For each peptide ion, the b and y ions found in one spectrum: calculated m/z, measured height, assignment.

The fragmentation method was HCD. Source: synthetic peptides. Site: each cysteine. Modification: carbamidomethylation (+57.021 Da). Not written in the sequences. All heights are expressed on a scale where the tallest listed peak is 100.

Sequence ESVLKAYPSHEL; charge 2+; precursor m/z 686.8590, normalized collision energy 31
132.102 4 y1
217.082 20 b2
316.150 62 b3
398.203 32 y3
429.234 13 b4
472.745 9 y8(2+)
485.235 16 y4
529.287 15 y9(2+)
556.790 41 b10(2+)
578.822 10 y10(2+)
582.288 100 y5
621.312 100 b11(2+)
622.338 17 y11(2+)
628.366 29 b6
745.352 50 y6
791.430 32 b7
816.389 60 y7
944.484 54 y8
975.515 30 b9
1057.568 25 y9
1112.573 15 b10

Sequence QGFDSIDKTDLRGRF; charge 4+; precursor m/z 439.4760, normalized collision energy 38
166.086 37 y1
322.187 1 y2
324.701 100 y5(2+)
379.209 8 y3
382.214 3 y6(2+)
432.738 11 y7(2+)
436.574 2 y11(3+)
474.916 2 y12(3+)
496.785 36 y8(2+)
535.310 4 y4
554.299 42 y9(2+)
610.841 9 y10(2+)
648.394 5 y5
654.357 11 y11(2+)
711.870 8 y12(2+)

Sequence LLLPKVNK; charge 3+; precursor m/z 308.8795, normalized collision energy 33
147.113 51 y1
227.175 20 b2
261.156 85 y2
293.190 65 y5(2+)
349.732 6 y6(2+)
360.224 78 y3
488.319 51 y4
585.372 100 y5
698.456 3 y6

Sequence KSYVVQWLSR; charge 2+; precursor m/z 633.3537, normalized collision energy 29
175.119 9 y1
216.134 13 b2
262.151 10 y2
375.235 8 y3
379.198 7 b3
478.266 12 b4
561.314 22 y4
577.334 10 b5
689.373 42 y5
705.393 4 b6
788.441 72 y6
887.510 37 y7
891.472 1 b7
1004.556 4 b8
1050.573 58 y8
1091.588 2 b9
1137.605 100 y9

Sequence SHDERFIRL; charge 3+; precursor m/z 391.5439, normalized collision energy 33
132.102 4 y1
225.098 46 b2
288.203 14 y2
313.138 2 b5(2+)
340.125 18 b3
352.732 15 y5(2+)
386.672 1 b6(2+)
401.287 11 y3
417.253 100 y6(2+)
469.168 1 b4
474.767 76 y7(2+)
543.296 15 y8(2+)
548.355 22 y4

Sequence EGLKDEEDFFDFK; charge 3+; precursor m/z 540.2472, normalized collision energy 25
147.113 7 y1
278.642 11 y4(2+)
294.181 41 y2
352.176 27 y5(2+)
409.208 33 y3
409.690 7 y6(2+)
458.698 1 b8(2+)
474.211 2 y7(2+)
556.277 100 y4
660.293 9 y10(2+)
672.320 2 b6
703.345 52 y5
716.835 6 y11(2+)
745.346 8 y12(2+)
801.362 4 b7
818.372 50 y6
916.389 11 b8
947.415 6 y7
1063.458 3 b9
1191.484 1 y9

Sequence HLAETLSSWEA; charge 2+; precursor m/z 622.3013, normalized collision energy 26
219.098 32 y2
251.150 18 b2
376.701 16 b7(2+)
552.278 15 b5
665.362 40 b6
752.394 52 b7
839.426 87 b8
1025.505 100 b9

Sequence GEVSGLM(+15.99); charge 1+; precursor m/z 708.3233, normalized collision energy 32
166.053 100 y1
187.071 15 b2
279.137 41 y2
286.140 12 b3
336.159 21 y3
373.172 5 b4
423.191 34 y4
430.193 7 b5
522.259 7 y5
543.277 7 b6

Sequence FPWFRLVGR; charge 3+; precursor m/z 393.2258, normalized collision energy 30
175.119 4 y1
232.140 2 y2
245.128 2 b2
300.701 1 y5(2+)
331.209 2 y3
374.235 27 y6(2+)
444.293 5 y4
467.275 100 y7(2+)
515.801 77 y8(2+)

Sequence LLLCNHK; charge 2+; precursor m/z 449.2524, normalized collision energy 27
147.113 4 y1
227.175 38 b2
284.172 6 y2
336.168 24 y5(2+)
340.259 2 b3
392.710 25 y6(2+)
398.215 6 y3
558.245 28 y4
671.329 100 y5
751.392 1 b6
784.413 20 y6

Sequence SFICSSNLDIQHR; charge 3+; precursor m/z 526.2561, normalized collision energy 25
175.119 3 y1
235.108 33 b2
312.178 5 y2
348.192 5 b3
391.219 1 y6(2+)
440.236 7 y3
491.757 5 y8(2+)
535.273 27 y9(2+)
553.320 7 y4
615.288 91 y10(2+)
668.347 11 y5
671.830 100 y11(2+)
745.364 2 y12(2+)
781.432 3 y6
895.474 3 y7
982.506 6 y8
1069.538 9 y9

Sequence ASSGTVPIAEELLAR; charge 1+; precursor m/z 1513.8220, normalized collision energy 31
175.119 80 y1
246.156 20 y2
359.240 12 y3
472.324 99 y4
503.246 12 b6
601.367 100 y5
730.409 14 y6
784.420 11 b9
801.446 16 y7
1011.583 42 y9
1110.652 19 y10
1155.589 13 b12
1268.721 23 y12
1355.753 12 y13

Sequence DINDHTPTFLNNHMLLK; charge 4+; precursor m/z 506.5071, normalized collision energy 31
147.113 68 y1
229.118 37 b2
260.197 37 y2
321.194 11 y5(2+)
373.281 21 y3
435.237 21 y7(2+)
443.245 11 y11(3+)
491.779 26 y8(2+)
504.321 26 y4
522.613 11 y13(3+)
560.956 5 y14(3+)
565.313 37 y9(2+)
598.970 100 y15(3+)
615.837 11 y10(2+)
641.380 26 y5
664.363 68 y11(2+)
714.887 32 y12(2+)
755.423 32 y6
783.417 5 y13(2+)
869.466 63 y7
982.550 16 y8